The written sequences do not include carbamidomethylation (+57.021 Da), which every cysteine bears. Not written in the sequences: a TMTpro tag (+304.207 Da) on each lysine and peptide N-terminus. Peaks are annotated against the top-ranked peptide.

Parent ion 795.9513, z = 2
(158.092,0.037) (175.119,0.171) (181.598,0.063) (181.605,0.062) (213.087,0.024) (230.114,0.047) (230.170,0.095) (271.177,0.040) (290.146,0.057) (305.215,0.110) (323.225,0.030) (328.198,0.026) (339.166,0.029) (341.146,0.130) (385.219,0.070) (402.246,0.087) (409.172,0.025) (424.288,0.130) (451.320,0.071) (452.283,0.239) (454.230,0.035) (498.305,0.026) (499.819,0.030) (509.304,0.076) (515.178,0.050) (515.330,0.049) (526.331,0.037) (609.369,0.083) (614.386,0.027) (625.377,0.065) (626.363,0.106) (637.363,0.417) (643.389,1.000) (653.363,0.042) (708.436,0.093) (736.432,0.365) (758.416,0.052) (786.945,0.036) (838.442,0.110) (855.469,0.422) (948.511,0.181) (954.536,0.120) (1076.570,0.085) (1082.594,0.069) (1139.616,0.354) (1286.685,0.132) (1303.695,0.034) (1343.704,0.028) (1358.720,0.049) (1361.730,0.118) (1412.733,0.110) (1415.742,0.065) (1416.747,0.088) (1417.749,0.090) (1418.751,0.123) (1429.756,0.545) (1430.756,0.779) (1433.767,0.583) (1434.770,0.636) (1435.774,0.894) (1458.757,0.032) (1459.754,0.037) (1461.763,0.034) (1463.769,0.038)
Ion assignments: 175.119 y1 +R, 402.246 y4 +GGL, 515.330 y5 +L, 643.389 y6 +Q, 758.416 y7 +D, 855.469 y8 +P, 954.536 y9 +V, 1082.594 y10 +Q, 1139.616 y11 +G, 452.283 b1 +F, 509.304 b2 +G, 637.363 b3 +Q, 736.432 b4 +V, 948.511 b6 +PD, 1076.570 b7 +Q, 1303.695 b10 +LGG, 158.092 y1-17, 271.177 y2-17, 328.198 y3-17, 385.219 y4-17, 498.305 y5-17, 626.363 y6-17, 838.442 y8-17, 424.288 a1, 609.369 a3, 708.436 a4, 786.945 parent-18^2, 213.087 internal-PD, 341.146 internal-PDQ, 454.230 internal-PDQL, 305.215 tag ion
Peptide: FGQVPDQLGGLR
Chance of being right: 99%
Molecular formula: C65[13C]7H116N18[15N]2O20
Precursor error: +1.9 ppm
Share of listed intensity explained: 48%
Bonds covered: 10 of 11
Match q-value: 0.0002
From protein: Guanine nucleotide-exchange factor SEC12 (Preb, Q9WUQ2)
Position in protein: 252-263
Taxon: Mus musculus
Order taken from the database: none

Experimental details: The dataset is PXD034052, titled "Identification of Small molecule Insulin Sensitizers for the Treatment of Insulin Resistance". Sample from Mus musculus. The digest was prepared with trypsin. Fragmentation by HCD; spectra measured on Orbitrap Eclipse.